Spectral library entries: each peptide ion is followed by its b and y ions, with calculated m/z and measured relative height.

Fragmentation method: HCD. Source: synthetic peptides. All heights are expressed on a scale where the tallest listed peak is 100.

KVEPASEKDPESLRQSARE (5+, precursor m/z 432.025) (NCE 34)
586.805  100 = y10^2+
473.757  46 = y8^2+
357.213  32 = b3
644.318  21 = y11^2+
454.266  19 = b4
708.365  13 = y12^2+
544.604  10 = y14^3+
538.278  8 = y9^2+
148.060  6 = y1
472.579  5 = y12^3+
430.241  5 = y7^2+
228.171  4 = b2
590.289  4 = y5
391.539  3 = y10^3+
568.283  3 = y15^3+
525.303  3 = b5
462.231  3 = y4
492.753  2 = b9^2+
373.699  2 = y6^2+
594.639  1 = b16^3+
541.280  1 = b10^2+
772.887  1 = y13^2+
304.162  1 = y2
375.199  1 = y3
435.240  1 = b8^2+
188.103  1 = y3^2+

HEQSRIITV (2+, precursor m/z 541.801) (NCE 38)
110.071  100 = imm(H)
945.536  49 = y8
816.494  38 = y7
319.654  25 = b5^2+
267.109  25 = b2
376.196  13 = b6^2+
432.738  10 = b7^2+
688.435  9 = y6
219.134  8 = y2
638.300  5 = b5
751.385  4 = b6
483.262  4 = b8^2+
864.469  3 = b7
118.086  2 = y1
395.167  2 = b3
601.403  2 = y5
482.199  1 = b4
332.218  1 = y3
965.516  1 = b8

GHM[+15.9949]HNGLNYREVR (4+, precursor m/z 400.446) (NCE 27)
560.797  100 = y9^2+
503.775  90 = y8^2+
418.722  50 = y6^2+
274.187  26 = y2
468.898  25 = y11^3+
475.264  23 = y7^2+
195.088  21 = b2
175.119  21 = y1
240.095  19 = b4^2+
297.116  19 = b5^2+
419.886  15 = y10^3+
361.701  12 = y5^2+
325.627  7 = b6^2+
514.585  6 = y12^3+
403.230  6 = y3
629.326  6 = y10^2+
479.182  5 = b4
342.123  5 = b3

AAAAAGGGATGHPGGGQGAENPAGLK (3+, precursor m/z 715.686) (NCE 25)
895.432  100 = y21^2+
930.951  57 = y22^2+
285.156  55 = b4
214.119  53 = b3
356.193  28 = b5
866.922  28 = y20^2+
143.081  23 = b2
966.470  18 = y23^2+
838.411  14 = y19^2+
774.382  10 = y17^2+
626.818  8 = y14^2+
1252.628  8 = y14
1001.988  7 = y24^2+
413.214  7 = b6
723.858  6 = y16^2+
809.900  5 = y18^2+
485.308  4 = y5
470.236  3 = b7
695.347  3 = y15^2+
317.218  2 = y3
527.257  2 = b8
599.351  2 = y6
856.452  2 = y9
598.294  2 = b9
893.422  2 = b12
147.113  1 = y1
728.394  1 = y7
581.273  1 = b16^2+
260.197  1 = y2
578.291  1 = y13^2+
699.342  1 = b10
1041.532  1 = y11
1155.575  1 = y13
1098.554  1 = y12
799.431  1 = y8
1037.507  1 = y25^2+
388.255  1 = y4
709.332  1 = b19^2+
830.875  1 = b21^2+
492.759  1 = y10^2+

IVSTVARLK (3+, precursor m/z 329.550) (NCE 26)
586.404  100 = y5
487.335  80 = y4
387.745  66 = y7^2+
774.483  44 = y7
687.451  43 = y6
344.229  28 = y6^2+
437.279  23 = y8^2+
293.705  16 = y5^2+
213.160  13 = b2
416.298  7 = y3
147.113  6 = y1
260.197  2 = y2
727.446  2 = b7

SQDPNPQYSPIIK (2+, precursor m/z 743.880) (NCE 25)
578.822  100 = y10^2+
945.540  94 = y8
331.125  80 = b3
1156.636  74 = y10
216.098  47 = b2
636.335  47 = y11^2+
1271.663  32 = y11
557.366  30 = y5
470.334  26 = y4
473.274  25 = y8^2+
542.221  23 = b5
720.429  17 = y6
147.113  13 = y1
930.395  10 = b8
1059.583  9 = y9
260.197  9 = y2
530.295  6 = y9^2+
1017.427  6 = b9
767.332  5 = b7
848.488  5 = y7
1340.648  4 = b12
428.178  3 = b4
1227.564  3 = b11
639.273  2 = b6
700.364  1 = y12^2+
373.281  1 = y3
424.747  1 = y7^2+

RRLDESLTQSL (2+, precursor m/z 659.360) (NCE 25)
541.320  100 = b4
593.812  71 = b10^2+
550.296  59 = b9^2+
777.399  59 = y7
219.134  16 = y2
670.363  16 = b5
347.193  15 = y3
648.356  14 = y6
132.102  13 = y1
448.240  10 = y4

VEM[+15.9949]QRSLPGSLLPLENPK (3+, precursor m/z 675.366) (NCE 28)
697.388  100 = y6
860.429  27 = b7
349.198  22 = y6^2+
810.472  14 = y7
1214.620  13 = b11
551.271  13 = b10^2+
607.814  11 = b11^2+
582.835  9 = y11^2+
1101.536  8 = b10
1164.662  7 = y11
1327.704  6 = b12
898.490  5 = y16^2+
600.335  5 = y5
664.356  5 = b12^2+
358.208  4 = y3
487.251  4 = y4
405.740  4 = y7^2+
1067.609  4 = y10
923.556  3 = y8
507.755  3 = b9^2+
229.118  3 = b2
747.345  3 = b6
244.166  2 = y2
1010.588  2 = y9
430.718  2 = b7^2+
1014.504  2 = b9
374.176  2 = b6^2+
660.313  1 = b5
963.012  1 = y17^2+
479.245  1 = b8^2+
824.973  1 = y15^2+
147.113  1 = y1
376.154  1 = b3
760.943  1 = y14^2+

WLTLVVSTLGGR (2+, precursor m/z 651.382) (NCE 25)
1002.594  100 = y10
689.394  94 = y7
788.462  60 = y8
590.326  47 = y6
300.171  45 = b2
901.547  32 = y9
401.218  29 = b3
613.371  18 = b5
503.294  13 = y5
289.162  11 = y3
514.302  10 = b4
1115.678  7 = y11
712.439  7 = b6
402.246  5 = y4
232.140  3 = y2
501.801  3 = y10^2+
175.119  1 = y1
451.277  1 = y9^2+

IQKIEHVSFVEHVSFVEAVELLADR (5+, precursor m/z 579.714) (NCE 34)
361.183  100 = y3
474.267  99 = y4
587.351  67 = y5
716.394  65 = y6
175.119  60 = y1
1005.028  45 = b17^2+
1040.547  39 = b18^2+
670.355  39 = b17^3+
940.507  36 = b16^2+
890.973  27 = b15^2+
594.318  24 = b15^3+
545.295  22 = b14^3+
817.438  20 = b14^2+
290.146  17 = y2
773.922  15 = b13^2+
242.150  15 = b2
694.034  13 = b18^3+
627.340  12 = b16^3+
237.637  9 = y4^2+
724.388  8 = b12^2+
724.393  8 = y13^2+
424.753  8 = b7^2+
815.462  8 = y7
516.284  6 = b13^3+
294.179  6 = y5^2+
541.803  6 = b9^2+
483.329  4 = b4
181.095  4 = y3^2+

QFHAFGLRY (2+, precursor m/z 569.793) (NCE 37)
726.393  100 = y6
655.356  62 = y5
863.452  49 = y7
432.230  24 = y7^2+
508.288  22 = y4
338.182  17 = y2
451.266  14 = y3
413.193  12 = b3
182.081  12 = y1
479.256  8 = b8^2+
276.134  7 = b2
1010.521  4 = y8
505.764  2 = y8^2+
484.230  1 = b4
688.320  1 = b6
801.404  1 = b7

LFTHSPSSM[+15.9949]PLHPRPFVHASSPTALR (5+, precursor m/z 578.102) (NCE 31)
628.352  100 = y17^3+
768.426  80 = y14^2+
557.341  73 = y5
279.174  53 = y5^2+
731.405  49 = y7
802.442  38 = y8
767.736  35 = y21^3+
644.373  32 = y6
460.288  32 = y4
558.306  29 = y15^3+
175.119  27 = y1
470.254  24 = y9^2+
586.298  23 = b5
796.746  21 = y22^3+
836.955  21 = y15^2+
359.240  20 = y3
261.160  19 = b2
942.024  17 = y17^2+
641.849  15 = y12^2+
499.266  12 = b4
677.363  12 = y18^3+
706.374  11 = y19^3+
735.385  10 = y20^3+
857.415  10 = b8
695.688  7 = b18^3+
288.203  6 = y2
429.211  4 = b8^2+
502.729  4 = b9^2+
512.620  4 = y14^3+
322.690  4 = y6^2+